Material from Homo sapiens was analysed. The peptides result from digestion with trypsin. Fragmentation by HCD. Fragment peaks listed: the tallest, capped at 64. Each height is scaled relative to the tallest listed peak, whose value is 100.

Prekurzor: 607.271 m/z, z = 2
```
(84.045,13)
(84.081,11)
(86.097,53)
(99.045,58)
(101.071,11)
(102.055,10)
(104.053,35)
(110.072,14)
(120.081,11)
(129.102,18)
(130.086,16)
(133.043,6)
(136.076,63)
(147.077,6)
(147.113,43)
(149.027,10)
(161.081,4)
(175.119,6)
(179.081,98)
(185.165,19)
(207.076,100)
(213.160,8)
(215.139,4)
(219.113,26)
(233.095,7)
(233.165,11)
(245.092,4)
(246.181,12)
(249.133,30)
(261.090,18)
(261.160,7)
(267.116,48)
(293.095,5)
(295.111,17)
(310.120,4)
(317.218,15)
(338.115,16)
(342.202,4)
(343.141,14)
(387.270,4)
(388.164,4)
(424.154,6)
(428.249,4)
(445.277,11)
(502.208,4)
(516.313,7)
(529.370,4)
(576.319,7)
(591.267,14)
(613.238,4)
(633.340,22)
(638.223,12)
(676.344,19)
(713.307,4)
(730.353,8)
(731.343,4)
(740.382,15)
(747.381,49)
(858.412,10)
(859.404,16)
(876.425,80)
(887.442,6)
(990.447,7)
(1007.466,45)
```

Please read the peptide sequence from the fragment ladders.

Precursor: m/z 607.271; charge: 2+; neutral mass: 1212.527 Da.

The y-ion series, read from the C-terminus, with a start of 19.018 (water plus a proton):
y1 147.113: +128.095 = K
y2 246.181: +99.068 = V
y3 317.218: +71.037 = A
y4 445.277: +128.059 = Q
y5 576.319: +131.042 = M
y6 633.340: +57.021 = G
y7 747.381: +114.041 = N
y8 876.425: +129.044 = E
y9 1007.466: +131.041 = M
Step from the last y ion to MH+: 206.07 = Y with the terminal +43.01

From the N-terminus, the b series, with one proton (1.007) as its origin:
b1 207.076: +206.069 = Y with the terminal +43.01
b2 338.115: +131.039 = M
b? 638.223: +300.108 = a mass that would fit H + Y, or N + W

With a calculated mass of 1212.527 Da, (carb)-YMENGMQAVK is the matched peptide.

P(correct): 99%
Marked peaks:
207.076 b1
179.081 a1
876.425 y8
136.076 immonium Y
747.381 y7
1007.466 y9
147.113 y1
104.053 immonium M
633.340 y6
261.090 ME internal
129.102 y1-H2O
859.404 y8-NH3
338.115 b2
130.086 y1-NH3
317.218 y3
84.045 immonium E-H2O
246.181 y2
638.223 b5
101.071 immonium Q
84.081 immonium K-NH3
445.277 y4
858.412 y8-H2O
102.055 immonium E
730.353 y7-NH3
233.095 ME-CO internal
990.447 y9-NH3
576.319 y5
310.120 a2
428.249 y4-NH3
388.164 GMQA internal